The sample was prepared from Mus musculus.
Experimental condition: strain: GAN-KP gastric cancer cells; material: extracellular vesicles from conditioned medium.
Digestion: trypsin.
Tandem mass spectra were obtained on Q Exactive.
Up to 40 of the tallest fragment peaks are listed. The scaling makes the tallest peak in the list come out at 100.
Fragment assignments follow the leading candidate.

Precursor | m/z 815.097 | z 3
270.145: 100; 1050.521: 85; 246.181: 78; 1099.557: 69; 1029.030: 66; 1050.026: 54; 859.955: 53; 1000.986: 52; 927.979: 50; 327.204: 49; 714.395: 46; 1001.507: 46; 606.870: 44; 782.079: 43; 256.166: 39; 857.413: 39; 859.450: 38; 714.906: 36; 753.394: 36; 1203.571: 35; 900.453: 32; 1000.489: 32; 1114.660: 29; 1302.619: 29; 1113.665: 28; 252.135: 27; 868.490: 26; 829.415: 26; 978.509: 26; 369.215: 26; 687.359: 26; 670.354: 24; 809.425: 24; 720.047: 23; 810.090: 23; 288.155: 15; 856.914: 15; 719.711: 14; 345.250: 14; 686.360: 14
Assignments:
246.18  y2
270.15  b3-18
288.16  b3
345.25  y3
369.22  b4-18
606.87  y11^2+
670.35  int PSRVTE
714.91  y13^2+
809.43  precursor-17^3+
859.45  y16^2+
859.96  y16^2+ iso1
900.45  b9
927.98  y17^2+
978.51  y18^2+
1000.49  b19^2+
1000.99  b19^2+ iso1
1029.03  y19^2+
1050.03  b20^2+
1050.52  b20^2+ iso1
1099.56  b21^2+
1113.67  y10
1114.66  y10 iso1
Peptide call: VSTVTTHSSDSEVPSRVTEVVVK - very strong, 99%
Monoisotopic mass: 2442.2602 Da; Share of listed intensity explained: 64%; Bonds covered: 12 of 22; Taxon: Mus musculus; Order not fixed by the main ion series: V1-T3, S11-E12, P14-E19, V22-K23